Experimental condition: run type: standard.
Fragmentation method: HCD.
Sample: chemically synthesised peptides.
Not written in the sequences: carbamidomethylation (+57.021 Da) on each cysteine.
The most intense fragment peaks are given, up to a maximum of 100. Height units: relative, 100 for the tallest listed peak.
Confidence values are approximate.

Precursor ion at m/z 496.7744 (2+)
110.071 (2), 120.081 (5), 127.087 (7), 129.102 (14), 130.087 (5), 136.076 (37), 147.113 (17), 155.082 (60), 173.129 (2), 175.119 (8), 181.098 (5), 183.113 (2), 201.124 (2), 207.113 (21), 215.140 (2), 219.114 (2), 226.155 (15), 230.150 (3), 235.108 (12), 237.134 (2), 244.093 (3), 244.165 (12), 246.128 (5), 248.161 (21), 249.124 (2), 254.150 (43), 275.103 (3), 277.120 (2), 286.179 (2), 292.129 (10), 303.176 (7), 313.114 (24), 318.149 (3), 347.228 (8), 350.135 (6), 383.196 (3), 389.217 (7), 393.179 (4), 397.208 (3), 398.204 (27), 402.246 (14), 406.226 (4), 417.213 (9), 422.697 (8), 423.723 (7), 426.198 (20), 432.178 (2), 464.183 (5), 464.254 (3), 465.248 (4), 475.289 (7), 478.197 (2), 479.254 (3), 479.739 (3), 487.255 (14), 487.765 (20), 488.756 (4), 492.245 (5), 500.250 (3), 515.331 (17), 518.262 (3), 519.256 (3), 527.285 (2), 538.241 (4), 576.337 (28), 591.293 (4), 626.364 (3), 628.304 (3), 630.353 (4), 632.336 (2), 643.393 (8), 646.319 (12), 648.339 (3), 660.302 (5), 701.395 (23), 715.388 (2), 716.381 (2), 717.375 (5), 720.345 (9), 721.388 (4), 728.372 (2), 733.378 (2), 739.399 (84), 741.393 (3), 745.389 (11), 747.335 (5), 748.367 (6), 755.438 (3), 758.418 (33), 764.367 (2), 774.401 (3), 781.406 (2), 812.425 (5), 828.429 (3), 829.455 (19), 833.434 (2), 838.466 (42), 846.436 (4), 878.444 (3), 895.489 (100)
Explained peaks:
a2 127.087
y1-H2O 129.102
y1-NH3 130.087
immonium Y 136.076
y1 147.113
b2 155.082
int(VT-CO) 173.129
int(VT-H2O) 183.113
int(VT) 201.124
a3 226.155
y2-H2O 230.150
y2 248.161
b3 254.150
y3 347.228
a4 389.217
int(YTQ) 393.179
b4 417.213
y4 475.289
prec-H2O²⁺ 487.765
int(VYTQ) 492.245
b5-H2O 500.250
b5 518.262
y5 576.337
b6-H2O 628.304
b6 646.319
y6-H2O 721.388
y6 739.399
b7 745.389
b8-H2O 828.429
y7 838.466
b8 846.436
y8 895.489
Potential peptides:
#1 PGVYTQVTK - firm, 99%
Mods: none; Formula: C45H73N11O14; Monoisotopic mass: 991.5338 Da; Precursor error: +0.4 ppm; Explained intensity: 56%; Cleavages seen: 8 of 8